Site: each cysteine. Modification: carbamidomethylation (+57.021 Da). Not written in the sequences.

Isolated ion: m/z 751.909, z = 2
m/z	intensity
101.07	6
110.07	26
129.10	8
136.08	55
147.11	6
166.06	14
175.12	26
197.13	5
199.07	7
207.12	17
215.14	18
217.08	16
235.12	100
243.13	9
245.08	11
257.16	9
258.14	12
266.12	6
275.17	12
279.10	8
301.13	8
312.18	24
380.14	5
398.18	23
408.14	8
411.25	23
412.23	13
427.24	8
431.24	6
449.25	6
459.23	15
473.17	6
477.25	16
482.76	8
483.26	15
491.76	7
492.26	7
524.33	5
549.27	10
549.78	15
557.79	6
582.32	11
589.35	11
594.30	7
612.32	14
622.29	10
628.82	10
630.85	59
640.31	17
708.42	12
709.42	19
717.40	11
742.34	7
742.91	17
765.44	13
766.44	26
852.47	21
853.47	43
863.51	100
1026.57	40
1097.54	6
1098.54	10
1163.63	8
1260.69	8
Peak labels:
y1 147.11
y2 275.17
y3 412.23
y4 483.26
y8 863.51
y9 1026.57
y10 1163.63
y10 2+ 582.32
y11 1260.69
y11 2+ 630.85
b2 243.13
b4 477.25
b5 640.31
y1-H2O 129.10
y2-H2O 257.16
y2-NH3 258.14
b4-H2O 459.23
b5-H2O 622.29
a2 215.14
a4 449.25
a5 612.32
p-H2O 2+ 742.91
internal PH-CO 207.12
internal PH 235.12
internal HQ 266.12
internal HY 301.13
internal PHY 398.18
internal PGLLAH 589.35
imm Q 101.07
imm H 110.07
imm Y 136.08
Match: ELPHYPGLLAHQK
Confidence in the match: near certain, 99%
Share of listed intensity explained: 62% | Organism: Homo sapiens | Order not shown by the fragments: E1-L2, P6-L9

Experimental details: Taxonomy: Homo sapiens. MS/MS fragmentation: HCD.